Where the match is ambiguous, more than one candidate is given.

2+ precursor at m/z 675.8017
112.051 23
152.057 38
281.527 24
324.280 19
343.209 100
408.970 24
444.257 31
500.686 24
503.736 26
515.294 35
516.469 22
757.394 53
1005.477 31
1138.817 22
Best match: DTETM(+15.99)NQATPAR
Certainty: 90%
Modifications: oxidation on M5; Error: +0.5 ppm; Share of listed intensity explained: 53%; Backbone bonds with an ion: 5 of 11; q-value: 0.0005; Observed mass: 1349.589 Da; Residues whose order the peaks leave open: D1-E3, T4-M5, N6-Q7, P10-R12
Marked peaks:
ion	m/z
y3	343.209
y4	444.257
y5	515.294
y7	757.394
y9	1005.477

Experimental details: The biological source of the sample is Sus scrofa domesticus. Conditions of this sample: material: cerebellar synaptosome AMPA receptor complexes; treatment: GluA4 nanobody (Nb74) pull-down. Cleavage enzyme: trypsin. Fragmentation by HCD; spectra measured on Q Exactive Plus.